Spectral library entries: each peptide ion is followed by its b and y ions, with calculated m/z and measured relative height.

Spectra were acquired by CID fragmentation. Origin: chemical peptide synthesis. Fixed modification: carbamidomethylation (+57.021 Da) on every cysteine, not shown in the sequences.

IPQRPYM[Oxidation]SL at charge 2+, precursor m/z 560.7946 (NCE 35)
211.144	22	b2
219.134	22	y2
248.156	1	b4²⁺
339.203	8	b3
366.169	12	y3
378.214	2	b6²⁺
451.731	86	b7²⁺
455.726	17	y7²⁺
495.247	240	b8²⁺
495.304	240	b4
504.253	999	y8²⁺
529.233	51	y4
592.357	2	b5
626.285	76	y5
755.420	20	b6
782.387	47	y6
902.455	44	b7
910.445	67	y7
989.487	8	b8
1007.498	43	y8

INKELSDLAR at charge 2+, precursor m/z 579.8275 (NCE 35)
175.119	34	y1
228.134	78	b2
246.156	87	y2
281.153	3	y5²⁺
337.695	11	y6²⁺
343.198	8	b6²⁺
356.229	190	b3
359.240	260	y3
402.217	30	y7²⁺
457.253	25	b8²⁺
466.264	924	y8²⁺
474.267	85	y4
485.272	247	b4
523.285	550	y9²⁺
561.299	770	y5
598.356	96	b5
674.383	604	y6
685.388	41	b6
800.415	135	b7
803.426	999	y7
913.499	32	b8
931.521	270	y8
984.536	50	b9
1045.564	18	y9

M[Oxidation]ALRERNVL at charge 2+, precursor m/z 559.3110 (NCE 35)
219.080	62	b2
231.170	23	y2
251.161	2	y4²⁺
309.157	3	b5²⁺
332.164	130	b3
345.213	27	y3
387.208	415	b6²⁺
393.733	58	y6²⁺
444.229	833	b7²⁺
450.275	144	y7²⁺
485.793	215	y8²⁺
488.265	169	b4
493.764	647	b8²⁺
501.314	999	y4
617.308	519	b5
630.357	266	y5
773.409	52	b6
786.458	30	y6
887.452	5	b7
970.579	68	y8

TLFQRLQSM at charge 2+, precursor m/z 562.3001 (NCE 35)
215.139	306	b2
237.090	496	y2
323.687	1	b5²⁺
362.207	102	b3
365.149	103	y3
380.229	36	b6²⁺
444.259	133	b7²⁺
455.234	795	y7²⁺
478.233	264	y4
487.775	363	b8²⁺
490.266	48	b4
511.776	39	y8²⁺
634.334	238	y5
646.367	186	b5
759.451	340	b6
762.393	281	y6
887.510	999	b7
909.461	804	y7
974.542	96	b8
1022.545	3	y8